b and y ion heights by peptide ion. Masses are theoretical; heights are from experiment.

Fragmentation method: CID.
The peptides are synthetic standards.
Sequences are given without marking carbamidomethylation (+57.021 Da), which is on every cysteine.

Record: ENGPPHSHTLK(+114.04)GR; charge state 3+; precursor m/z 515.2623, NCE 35
175.119	10	y1
232.140	70	y2
237.643	10	y3++
244.093	50	b2
294.185	30	y4++
301.114	20	b3
344.709	240	y5++
413.238	40	y6++
428.688	120	b8++
456.754	330	y7++
474.278	310	y3
479.212	30	b9++
495.220	110	b5
525.284	120	y8++
535.754	60	b10++
573.810	280	y9++
587.362	220	y4
622.336	729	y10++
632.279	30	b6
650.847	999	y11++
656.823	20	b11++
685.334	30	b12++
688.410	160	y5
707.869	40	y12++
719.311	20	b7
856.370	10	b8

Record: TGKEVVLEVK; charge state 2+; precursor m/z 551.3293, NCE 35
246.181	509	y2
258.145	20	b5++
287.171	150	b3
343.726	10	y6++
375.224	110	y3
416.214	400	b4
428.742	70	b8++
472.295	659	y8++
478.277	20	b9++
488.308	210	y4
500.806	240	y9++
515.282	250	b5
587.376	410	y5
614.351	190	b6
686.445	689	y6
727.435	180	b7
815.487	999	y7
856.477	889	b8
943.582	50	y8
955.546	360	b9
1000.604	10	y9